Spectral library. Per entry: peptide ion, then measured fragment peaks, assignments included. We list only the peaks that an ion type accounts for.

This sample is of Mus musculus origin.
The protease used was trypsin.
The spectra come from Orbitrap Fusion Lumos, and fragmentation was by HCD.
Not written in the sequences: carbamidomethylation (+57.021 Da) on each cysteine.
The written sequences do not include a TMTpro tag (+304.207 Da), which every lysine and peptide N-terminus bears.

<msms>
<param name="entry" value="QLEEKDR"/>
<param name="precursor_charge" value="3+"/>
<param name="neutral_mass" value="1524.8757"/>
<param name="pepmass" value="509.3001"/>
<m_z>175.119 433.274 676.390 546.358 426.250 361.728 305.215 1093.620 804.446 618.877 102.055 980.538 273.120 158.093 547.314 112.087 405.280 290.146</m_z>
<relInt>1.00 0.43 0.42 0.21 0.18 0.14 0.14 0.11 0.11 0.07 0.07 0.07 0.07 0.07 0.06 0.06 0.05 0.05</relInt>
<ann>"y1" "b1" "b6^2" "b2" "y4^2" "y3^2" "tag ion" "y6" "b4" "b5^2" "immonium E" "y5" "y2-NH3" "y1-NH3" "y6^2" "immonium R-NH3" "a1" "y2"</ann>
</msms>
How sure: 0.99

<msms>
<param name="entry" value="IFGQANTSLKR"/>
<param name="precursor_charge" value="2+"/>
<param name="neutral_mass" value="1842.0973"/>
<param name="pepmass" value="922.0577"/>
<m_z>418.299 390.304 305.215 175.119 1425.806 1279.750 1278.745 565.368 913.551 1094.674 1022.628 1093.668 1221.729 750.450 1409.798 1408.789 622.386 821.492 1005.599 891.546</m_z>
<relInt>1.00 0.52 0.44 0.34 0.34 0.33 0.28 0.21 0.18 0.17 0.16 0.14 0.12 0.11 0.10 0.08 0.08 0.07 0.06 0.06</relInt>
<ann>"b1" "a1" "tag ion" "y1" "y10" "y9 M+1" "y9" "b2" "precursor-NH3^2" "y7 M+1" "y6" "y7" "y8" "b4" "y10-NH3 M+1" "y10-NH3" "b3" "b5" "y6-NH3" "y5-NH3"</ann>
</msms>
How sure: 0.99

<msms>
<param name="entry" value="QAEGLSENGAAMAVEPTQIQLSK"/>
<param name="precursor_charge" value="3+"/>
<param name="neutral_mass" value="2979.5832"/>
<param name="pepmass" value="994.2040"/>
<m_z>803.459 538.352 651.437 779.495 1218.739 451.320 633.353 327.166 690.374 892.579 433.273 890.489 1019.533 309.156 1332.673 1261.639 762.470 504.311 775.464 872.480 1133.573 440.250 230.114 1190.599 1347.781 203.085 1001.524 568.310 761.487 388.147 305.214 243.109 181.097 1463.708 171.113 274.122 1534.755 1329.777 175.090 199.107 143.117 785.451</m_z>
<relInt>1.00 0.96 0.64 0.60 0.51 0.47 0.45 0.41 0.39 0.31 0.30 0.29 0.27 0.25 0.23 0.22 0.20 0.19 0.16 0.15 0.15 0.14 0.14 0.13 0.13 0.12 0.12 0.11 0.10 0.10 0.10 0.09 0.08 0.08 0.07 0.07 0.07 0.06 0.06 0.06 0.06 0.06</relInt>
<ann>"b5" "y2" "y3" "y4" "y8" "y1" "b3" "int. PTQ" "b4" "y5" "b1" "b6" "b7" "int. PTQ-H2O" "b11" "b10" "y4-NH3" "b2" "a5" "b6-H2O" "b8" "int. PTQI" "int. TQ" "b9" "y9" "int. AM" "b7-H2O" "int. PTQIQ" "y4-H2O" "int. SENG" "tag ion" "int. NGA" "int. PT-H2O" "b12" "int. GL" "int. AAM" "b13" "y9-H2O" "int. AM-CO" "int. PT" "int. GL-CO" "b5-H2O"</ann>
</msms>
How sure: 0.99